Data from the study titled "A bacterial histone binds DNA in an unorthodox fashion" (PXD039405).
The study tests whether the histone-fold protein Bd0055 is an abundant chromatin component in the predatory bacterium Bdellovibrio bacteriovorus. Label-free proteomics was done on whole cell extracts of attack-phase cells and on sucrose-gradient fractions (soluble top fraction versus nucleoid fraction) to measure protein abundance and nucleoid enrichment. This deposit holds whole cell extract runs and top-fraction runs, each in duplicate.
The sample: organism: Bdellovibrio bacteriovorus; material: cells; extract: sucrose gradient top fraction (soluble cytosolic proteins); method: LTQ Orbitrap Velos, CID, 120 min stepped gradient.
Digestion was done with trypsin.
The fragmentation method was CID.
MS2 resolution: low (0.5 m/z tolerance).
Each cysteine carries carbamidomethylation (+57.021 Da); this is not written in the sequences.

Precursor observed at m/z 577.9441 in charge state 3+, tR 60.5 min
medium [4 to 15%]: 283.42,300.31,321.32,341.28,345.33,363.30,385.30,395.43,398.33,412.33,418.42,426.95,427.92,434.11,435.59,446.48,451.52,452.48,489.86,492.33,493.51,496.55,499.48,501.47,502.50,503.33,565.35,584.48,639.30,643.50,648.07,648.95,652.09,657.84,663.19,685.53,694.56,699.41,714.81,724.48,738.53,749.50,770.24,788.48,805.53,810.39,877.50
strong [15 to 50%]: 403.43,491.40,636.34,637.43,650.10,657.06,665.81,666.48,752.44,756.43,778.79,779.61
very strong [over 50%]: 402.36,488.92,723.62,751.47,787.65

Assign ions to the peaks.
345.33 y3 +GIR
402.36 y4 +G
565.35 y5 +Y
283.42 y5^2
636.34 y6 +A
751.47 y7 +D
488.92 y9^2 +PQ
650.10 y12^2 +HQG
723.62 y13^2 +F
787.65 y14^2 +Q
699.41 b6
756.43 b7 +G
491.40 b9^2 +PQ
584.48 b11^2 +DA
665.81 b12^2 +Y
694.56 b13^2 +G
385.30 y4-NH3
418.42 b8-H2O^2
657.06 b12-H2O^2
685.53 b13-H2O^2
403.43 y4 13C
637.43 y6 13C
752.44 y7 13C

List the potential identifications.
GTQFHQGPQDAYGGIR [99%]

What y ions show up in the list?
y3, y4, y5, y6, y7, y9, y12, y13 and y14.

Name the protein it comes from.
Chorismate synthase (aroC, Q6MHP7, Bdellovibrio bacteriovorus), residues 264 to 279.

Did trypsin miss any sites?
No, none.

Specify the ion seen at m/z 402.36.
m/z 402.36 is identified as y4, representing the last 4 residues (GGIR), charge 1+.